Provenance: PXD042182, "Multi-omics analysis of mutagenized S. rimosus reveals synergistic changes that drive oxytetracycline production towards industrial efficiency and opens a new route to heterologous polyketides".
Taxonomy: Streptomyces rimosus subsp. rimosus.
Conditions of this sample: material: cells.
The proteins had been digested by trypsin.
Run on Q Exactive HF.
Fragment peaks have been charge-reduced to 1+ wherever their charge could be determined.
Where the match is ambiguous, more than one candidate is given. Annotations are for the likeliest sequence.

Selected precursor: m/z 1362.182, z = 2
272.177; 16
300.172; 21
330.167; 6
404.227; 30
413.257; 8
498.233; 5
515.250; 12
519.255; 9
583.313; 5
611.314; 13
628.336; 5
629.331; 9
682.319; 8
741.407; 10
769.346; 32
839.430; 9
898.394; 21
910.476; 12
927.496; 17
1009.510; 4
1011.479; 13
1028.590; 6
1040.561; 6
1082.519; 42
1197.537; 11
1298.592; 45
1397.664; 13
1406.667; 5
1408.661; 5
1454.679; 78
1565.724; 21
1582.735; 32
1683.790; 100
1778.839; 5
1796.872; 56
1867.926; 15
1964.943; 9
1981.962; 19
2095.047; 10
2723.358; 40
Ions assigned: y3 (404.227), y4 (519.255), y5 (682.319), y6 (769.346), y7 (898.394), y8 (1011.479), y9 (1082.519), y10 (1197.537), y11 (1298.592), y12 (1397.664), y13 (1454.679), y14 (1582.735), y15 (1683.790), y16 (1796.872), y17 (1867.926), y18 (1981.962), y19 (2095.047), b2 (300.172), b3 (413.257), b5 (629.331), b8 (927.496), y14-NH3 (1565.724), y18-NH3 (1964.943), b5-H2O (611.314), b7-NH3 (839.430), b8-NH3 (910.476), a2 (272.177), parent (2723.358), internal LSE (330.167)
Best hit: WLLSELNALTQGVTDALESYDTQR [confident, 99%]
Monoisotopic mass: 2722.3450 Da
Organism: Streptomyces rimosus